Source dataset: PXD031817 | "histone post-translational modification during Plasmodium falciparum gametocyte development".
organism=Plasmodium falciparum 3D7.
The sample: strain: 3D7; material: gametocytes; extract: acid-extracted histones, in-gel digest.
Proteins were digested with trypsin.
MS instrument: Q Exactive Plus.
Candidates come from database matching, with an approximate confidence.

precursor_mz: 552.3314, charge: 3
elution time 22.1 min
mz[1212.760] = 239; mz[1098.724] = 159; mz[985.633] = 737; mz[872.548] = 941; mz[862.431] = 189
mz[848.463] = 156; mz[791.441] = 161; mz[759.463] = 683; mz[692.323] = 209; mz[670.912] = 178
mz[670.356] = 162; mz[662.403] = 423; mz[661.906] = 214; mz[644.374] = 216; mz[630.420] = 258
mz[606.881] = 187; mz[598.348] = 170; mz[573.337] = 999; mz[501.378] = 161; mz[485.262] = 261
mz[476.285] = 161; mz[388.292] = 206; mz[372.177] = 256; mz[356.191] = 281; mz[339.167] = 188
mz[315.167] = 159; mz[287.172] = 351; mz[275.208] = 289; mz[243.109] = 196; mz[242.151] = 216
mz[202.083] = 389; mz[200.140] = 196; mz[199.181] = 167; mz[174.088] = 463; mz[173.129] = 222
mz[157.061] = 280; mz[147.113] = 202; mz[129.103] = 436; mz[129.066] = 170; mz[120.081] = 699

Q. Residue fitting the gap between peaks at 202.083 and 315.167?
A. Delta = 113.084; match: leucine or isoleucine (L/I) (residue mass 113.084).

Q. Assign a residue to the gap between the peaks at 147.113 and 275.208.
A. The interval measures 128.095 and matches lysine (K), residue mass 128.095.

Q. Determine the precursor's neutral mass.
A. 1653.972 Da, i.e. (m/z − 1.00728) × 3.

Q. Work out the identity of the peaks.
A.
- y1-H2O, 129.103
- y1, 147.113
- a2, 174.088
- b2, 202.083
- int LQ, 242.151
- int QN, 243.109
- y2, 275.208
- a3, 287.172
- b3, 315.167
- int LQN, 356.191
- int IEE, 372.177
- y3, 388.292
- int LIEE, 485.262
- y4, 501.378
- y10(2+), 606.881
- y5, 630.420
- y11-H2O(2+), 661.906
- y11-NH3(2+), 662.403
- b6, 670.356
- y11(2+), 670.912
- y6, 759.463
- y7, 872.548
- y8, 985.633
- y9, 1098.724
- y10, 1212.760

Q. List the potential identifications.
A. NSLQNILIEEIIKK, 99%

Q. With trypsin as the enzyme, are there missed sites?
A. Missed cleavages: 1; C-terminal to K13.

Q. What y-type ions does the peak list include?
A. y1, y2, y3, y4, y5, y6, y7, y8, y9, y10 and y11.